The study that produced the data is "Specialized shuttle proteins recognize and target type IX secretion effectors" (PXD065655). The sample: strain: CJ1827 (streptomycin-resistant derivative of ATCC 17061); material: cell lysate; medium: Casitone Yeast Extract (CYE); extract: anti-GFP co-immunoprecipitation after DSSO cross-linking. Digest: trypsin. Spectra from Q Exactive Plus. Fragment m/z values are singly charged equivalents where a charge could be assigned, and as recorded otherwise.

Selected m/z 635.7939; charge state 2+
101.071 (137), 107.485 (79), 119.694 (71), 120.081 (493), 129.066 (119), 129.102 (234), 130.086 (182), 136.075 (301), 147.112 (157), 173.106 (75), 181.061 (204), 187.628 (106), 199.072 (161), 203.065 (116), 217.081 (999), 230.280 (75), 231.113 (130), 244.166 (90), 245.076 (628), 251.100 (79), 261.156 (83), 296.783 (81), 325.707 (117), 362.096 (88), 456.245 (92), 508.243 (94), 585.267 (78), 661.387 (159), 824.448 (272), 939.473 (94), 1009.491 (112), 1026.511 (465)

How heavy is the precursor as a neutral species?
1269.573 Da, obtained as 2 × (m/z − 1.00728).

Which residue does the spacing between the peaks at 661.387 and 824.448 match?
The match is tyrosine (Y): gap 163.061, residue mass 163.063.

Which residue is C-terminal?
It is lysine (K).

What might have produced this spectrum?
DESDYTNSIVK (prob. 0.99)

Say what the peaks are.
129.102 [y1-18], 130.086 [y1-17], 136.075 [imm Y], 147.112 [y1], 203.065 [internal SD], 217.081 [a2], 245.076 [b2], 661.387 [y6], 824.448 [y7], 939.473 [y8], 1009.491 [y9-17], 1026.511 [y9]

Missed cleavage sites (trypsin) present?
Count: 0.